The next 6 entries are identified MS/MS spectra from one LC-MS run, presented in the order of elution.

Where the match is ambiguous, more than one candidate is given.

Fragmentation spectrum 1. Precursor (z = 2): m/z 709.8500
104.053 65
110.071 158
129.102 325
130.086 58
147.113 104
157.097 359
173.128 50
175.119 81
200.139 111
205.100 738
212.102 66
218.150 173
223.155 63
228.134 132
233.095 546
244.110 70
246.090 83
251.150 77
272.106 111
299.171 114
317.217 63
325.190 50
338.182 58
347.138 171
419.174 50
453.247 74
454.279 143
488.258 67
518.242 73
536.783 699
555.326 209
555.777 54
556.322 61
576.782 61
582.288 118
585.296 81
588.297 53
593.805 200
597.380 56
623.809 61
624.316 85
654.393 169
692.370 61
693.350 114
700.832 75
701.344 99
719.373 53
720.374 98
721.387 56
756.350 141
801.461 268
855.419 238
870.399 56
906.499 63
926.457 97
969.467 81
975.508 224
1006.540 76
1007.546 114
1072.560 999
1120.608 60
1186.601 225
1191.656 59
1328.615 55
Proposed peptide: TMNPC[+71.0371]FVTHVAK (prob. 0.90)
Calculated monoisotopic mass: 1417.6846 Da
Intensity explained: 68%
Protein's organism: Akkermansia muciniphila
Order taken from the database: T1-M2
Peaks accounted for:
  1072.560 y9
  205.100 a2
  536.783 y9^2
  233.095 b2
  129.102 y1-H2O
  801.461 y7
  1186.601 y10
  975.508 y8
  555.326 y5
  593.805 y10^2
  218.150 y2
  347.138 b3
  654.393 y6
  110.071 Imm-H
  454.279 y4
  756.350 internal PC[+71.0371]FVTH
  272.106 internal PC[+71.0371]
  200.139 y2-H2O
  147.113 y1
  246.090 internal MN
  585.296 y10-NH3^2
  518.242 internal PC[+71.0371]FV
  244.110 internal PC[+71.0371]-CO
  488.258 y8^2
  212.102 internal NP
  104.053 Imm-M
  317.217 y3
  338.182 internal VTH
  130.086 y1-NH3
  419.174 internal PC[+71.0371]F

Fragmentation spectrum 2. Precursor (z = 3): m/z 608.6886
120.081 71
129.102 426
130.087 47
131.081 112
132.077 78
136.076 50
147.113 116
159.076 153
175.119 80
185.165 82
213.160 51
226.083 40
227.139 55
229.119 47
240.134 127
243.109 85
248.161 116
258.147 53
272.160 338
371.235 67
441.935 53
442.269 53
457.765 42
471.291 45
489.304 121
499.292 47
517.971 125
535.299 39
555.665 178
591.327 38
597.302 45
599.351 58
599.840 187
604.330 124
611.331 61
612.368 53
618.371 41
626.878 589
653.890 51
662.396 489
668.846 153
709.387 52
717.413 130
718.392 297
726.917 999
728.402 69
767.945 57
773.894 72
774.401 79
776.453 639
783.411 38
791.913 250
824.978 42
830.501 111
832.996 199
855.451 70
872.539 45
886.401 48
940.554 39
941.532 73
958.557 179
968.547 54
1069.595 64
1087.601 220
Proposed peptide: SALVEAPLKGGQLVRER via the M+1 peak (prob. 0.90)
Calculated monoisotopic mass: 1822.0425 Da
Intensity explained: 51%
Protein's organism: Akkermansia muciniphila
Order taken from the database: S1-A2, P7-K9, G10-E16
Peaks accounted for:
  726.917 y13^2
  776.453 y14^2
  626.878 y11^2
  662.396 y12^2
  272.160 b3
  832.996 y15^2
  555.665 y15^3
  159.076 b2
  517.971 y14^3
  131.081 a2
  243.109 internal GGQ
  185.165 internal LV-CO
  175.119 y1
  767.945 y14-NH3^2
  213.160 internal LV
  653.890 y12-NH3^2
  229.119 internal VE
  457.765 y8^2
  824.978 b16^2
  618.371 y11-NH3^2

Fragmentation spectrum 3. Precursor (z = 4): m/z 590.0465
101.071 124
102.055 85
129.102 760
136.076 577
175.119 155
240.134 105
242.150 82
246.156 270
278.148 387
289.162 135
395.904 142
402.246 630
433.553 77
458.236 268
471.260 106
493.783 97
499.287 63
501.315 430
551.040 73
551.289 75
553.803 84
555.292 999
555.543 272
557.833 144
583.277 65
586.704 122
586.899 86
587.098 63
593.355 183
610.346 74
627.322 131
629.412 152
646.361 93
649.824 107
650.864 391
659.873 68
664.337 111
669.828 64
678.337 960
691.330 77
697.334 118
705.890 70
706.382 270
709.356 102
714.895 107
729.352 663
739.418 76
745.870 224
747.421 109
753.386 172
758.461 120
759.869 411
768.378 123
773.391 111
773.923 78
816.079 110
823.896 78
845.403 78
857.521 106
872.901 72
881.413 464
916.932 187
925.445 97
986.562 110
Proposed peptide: LQKEFPDWKQDGESLPPDAR via the M+1 peak (prob. 0.90)
Calculated monoisotopic mass: 2355.1495 Da
Intensity explained: 20%
Protein's organism: Akkermansia muciniphila
Order taken from the database: L1-Q2, K3-E4, P6-L15, P17-D18
Peaks accounted for:
  555.292 y5
  278.148 y5^2
  246.156 y2
  458.236 y4
  175.119 y1
  101.071 Imm-Q
  646.361 b5
  102.055 Imm-E
  242.150 b2
  499.287 b4

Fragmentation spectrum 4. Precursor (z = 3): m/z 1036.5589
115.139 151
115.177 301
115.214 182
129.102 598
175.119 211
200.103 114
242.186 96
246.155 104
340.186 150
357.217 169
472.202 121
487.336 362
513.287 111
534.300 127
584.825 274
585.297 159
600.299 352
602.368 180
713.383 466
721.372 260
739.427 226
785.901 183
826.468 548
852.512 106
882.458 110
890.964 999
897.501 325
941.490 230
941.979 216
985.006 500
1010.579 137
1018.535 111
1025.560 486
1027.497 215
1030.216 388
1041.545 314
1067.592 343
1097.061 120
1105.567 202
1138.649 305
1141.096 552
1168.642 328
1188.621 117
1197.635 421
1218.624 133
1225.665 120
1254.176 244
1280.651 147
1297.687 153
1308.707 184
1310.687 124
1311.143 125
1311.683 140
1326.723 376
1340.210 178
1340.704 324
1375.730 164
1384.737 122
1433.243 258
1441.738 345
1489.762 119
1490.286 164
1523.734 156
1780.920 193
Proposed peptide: KLDAGDIIAQISTPLEGSETGGTLHDKLAR via the M+1 peak (prob. 0.99)
Calculated monoisotopic mass: 3105.6306 Da
Intensity explained: 82%
Protein's organism: Akkermansia muciniphila
Order taken from the database: P14-L15, G22-T23, K27-L28
Peaks accounted for:
  890.964 y17^2
  1141.096 y22^2
  826.468 b8
  985.006 y19^2
  1025.560 b10
  713.383 b7
  1197.635 y23^2
  1030.216 p-H2O^3
  1326.723 b13
  487.336 y4
  600.299 b6
  1441.738 y14
  1067.592 y10
  1168.642 y11
  897.501 b9
  1340.704 y26^2 M+1
  1041.545 y20^2
  1138.649 b11
  584.825 y11^2
  721.372 y14^2
  1433.243 y28^2
  1254.176 y24^2
  941.490 y18^2
  739.427 y6
  175.119 y1
  1105.567 y21^2
  1780.920 y17
  1308.707 b13-H2O
  785.901 y15^2
  602.368 y5
  1340.210 y26^2
  357.217 b3
  1375.730 y27^2
  1297.687 y12
  340.186 b3-NH3
  1280.651 y12-NH3
  1311.683 y25^2
  1010.579 y9
  534.300 y10^2
  1384.737 y13
  1097.061 y21-NH3^2
  1225.665 b12
  1489.762 y29^2
  1188.621 y23-H2O^2
  200.103 internal AQ
  513.287 b10^2
  882.458 y17-NH3^2
  852.512 y7
  246.155 y2
  242.186 b2

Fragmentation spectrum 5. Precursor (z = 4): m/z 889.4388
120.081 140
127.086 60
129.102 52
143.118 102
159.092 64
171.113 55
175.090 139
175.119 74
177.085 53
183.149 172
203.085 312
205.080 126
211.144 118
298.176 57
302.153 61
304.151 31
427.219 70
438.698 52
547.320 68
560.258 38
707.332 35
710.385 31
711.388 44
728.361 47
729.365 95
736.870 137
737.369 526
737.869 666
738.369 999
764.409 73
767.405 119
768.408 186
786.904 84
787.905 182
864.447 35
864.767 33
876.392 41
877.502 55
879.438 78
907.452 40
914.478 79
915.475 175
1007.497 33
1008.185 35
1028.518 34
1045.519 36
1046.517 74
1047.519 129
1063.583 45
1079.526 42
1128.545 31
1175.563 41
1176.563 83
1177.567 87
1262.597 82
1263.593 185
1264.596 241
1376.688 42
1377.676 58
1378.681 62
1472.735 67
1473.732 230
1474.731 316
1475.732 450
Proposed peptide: AVFSENWEGVEHLNALGSGSMGAFSVLGEKFQR via the M+1 peak (prob. 0.85); else something else (prob. 0.15)
Calculated monoisotopic mass: 3552.7096 Da
Intensity explained: 11%
Protein's organism: Akkermansia muciniphila
Order taken from the database: A1-V2, S4-E5, N6-W7, G9-L13, N14-L16, G17-F24, S25-V26, G28-Q32
Peaks accounted for:
  120.081 Imm-F
  143.118 a2
  879.438 y17^2
  175.119 y1
  764.409 y6
  159.092 Imm-W
  171.113 b2
  877.502 y7
  1063.583 y9
  1079.526 y30^3
  907.452 y26^3
  864.447 y25^3
  1028.518 y20^2
  1007.497 y28^3
  1128.545 y31^3

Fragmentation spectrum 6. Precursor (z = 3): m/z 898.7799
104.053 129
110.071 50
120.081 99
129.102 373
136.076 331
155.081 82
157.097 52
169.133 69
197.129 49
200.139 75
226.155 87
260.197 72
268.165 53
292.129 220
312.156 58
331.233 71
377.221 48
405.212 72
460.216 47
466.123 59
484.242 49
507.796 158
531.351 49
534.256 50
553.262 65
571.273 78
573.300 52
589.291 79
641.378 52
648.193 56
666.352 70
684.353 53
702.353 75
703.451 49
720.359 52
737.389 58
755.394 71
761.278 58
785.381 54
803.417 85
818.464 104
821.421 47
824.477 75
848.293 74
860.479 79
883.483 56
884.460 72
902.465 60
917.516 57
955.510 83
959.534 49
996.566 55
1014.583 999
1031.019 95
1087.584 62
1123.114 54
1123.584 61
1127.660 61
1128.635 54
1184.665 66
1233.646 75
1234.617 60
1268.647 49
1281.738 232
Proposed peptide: GAYIESVT[-18.0106]VSCAM[+15.9949]CPGLPVDTASIAKL (prob. 0.85); else something else (prob. 0.15)
Calculated monoisotopic mass: 2693.3114 Da
Intensity explained: 60%
Protein's organism: Akkermansia muciniphila
Order taken from the database: G1-Y3, S6-V7, T8-V9, S10-C14, P15-G16, D20-A22, S23-I24, K26-L27
Peaks accounted for:
  1014.583 y10
  136.076 Imm-Y
  1281.738 y13
  292.129 b3
  507.796 y10^2
  104.053 Imm-M
  818.464 y8
  155.081 internal PG
  571.273 internal PVDTAS
  702.353 b7-H2O
  200.139 internal AK
  405.212 b4
  884.460 b9-H2O
  260.197 y2
  331.233 y3
  169.133 internal PV-CO
  1127.660 y11
  902.465 b9
  312.156 internal PVD
  917.516 y9
  996.566 y10-H2O
  785.381 b8-H2O
  684.353 y14-NH3^2
  268.165 internal PGL
  641.378 y13^2
  720.359 b7
  534.256 b5
  197.129 internal PV
  484.242 internal PVDTA
  531.351 y5
  377.221 a4

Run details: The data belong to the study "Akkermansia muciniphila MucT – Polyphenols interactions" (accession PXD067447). This sample is of Akkermansia muciniphila ATCC BAA-835 origin. Sample details: strain: MucT (ATCC BAA-835); material: cells; medium: basal medium; treatment: vehicle control; time: 21 h. Enzyme: trypsin. The fragmentation method was HCD, and the measurements were made on Orbitrap Exploris 480.